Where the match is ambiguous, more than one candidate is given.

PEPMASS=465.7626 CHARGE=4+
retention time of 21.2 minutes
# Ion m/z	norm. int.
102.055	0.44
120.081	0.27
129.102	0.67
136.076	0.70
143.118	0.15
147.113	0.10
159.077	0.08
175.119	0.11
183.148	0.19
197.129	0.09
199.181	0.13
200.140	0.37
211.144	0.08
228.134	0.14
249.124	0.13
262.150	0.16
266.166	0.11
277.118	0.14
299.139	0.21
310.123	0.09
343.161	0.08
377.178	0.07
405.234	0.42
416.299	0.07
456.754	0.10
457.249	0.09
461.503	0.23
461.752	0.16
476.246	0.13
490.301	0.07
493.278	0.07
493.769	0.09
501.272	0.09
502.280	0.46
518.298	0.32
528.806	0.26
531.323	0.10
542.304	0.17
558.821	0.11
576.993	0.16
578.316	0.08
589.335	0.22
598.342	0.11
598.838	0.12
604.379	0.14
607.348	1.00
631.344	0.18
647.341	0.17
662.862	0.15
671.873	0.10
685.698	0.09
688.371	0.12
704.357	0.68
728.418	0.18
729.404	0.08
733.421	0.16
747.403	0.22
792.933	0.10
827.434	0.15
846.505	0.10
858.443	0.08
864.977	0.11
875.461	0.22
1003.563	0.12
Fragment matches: E immonium (102.055) | F immonium (120.081) | y1-H2O (129.102) | y1 (147.113) | internal PI-CO (183.148) | y3-NH3++ (200.140) | internal PI (211.144) | internal FE-CO (249.124) | y4++ (266.166) | internal FE (277.118) | y10+++ (405.234) | y3 (416.299) | prec-NH3++++ (461.503) | prec-NH3++++ 13C (461.752) | a4 (490.301) | y8-H2O++ (493.278) | y8-NH3++ (493.769) | b4-NH3 (501.272) | y8++ (502.280) | b4 (518.298) | y4 (531.323) | y9++ (558.821) | y10-H2O++ (598.342) | y10-NH3++ (598.838) | y10++ (607.348) | b5 (647.341) | y11-H2O++ (662.862) | y11++ (671.873) | y12++ (728.418) | y6 (747.403) | y13++ (792.933) | y7 (875.461) | y8 (1003.563)
Candidates:
#1 KFELEPIKQSEDRLK (secure)
PTMs: none; Formula: C83H138N22O26; Explained intensity: 59%; Bonds covered: 11 of 14; Species: Akkermansia muciniphila; Stretches of unproven order: K1-F2, S10-E11, R13-L14
Another precursor seems to contribute: NLDLVDSR/2 at m/z 466.25, with y1 (175.119) | b2 (228.134) | y2 (262.150) | b3 (343.161) | y3 (377.178) | y4 (476.246) | y6 (704.357)

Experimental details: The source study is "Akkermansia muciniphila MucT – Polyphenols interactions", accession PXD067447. Source species: Akkermansia muciniphila ATCC BAA-835. Experimental condition: strain: MucT (ATCC BAA-835); material: cells; medium: basal medium; treatment: vehicle control; time: 21 h. The proteins underwent trypsin digestion. Precursors were fragmented using HCD; instrument: Orbitrap Exploris 480.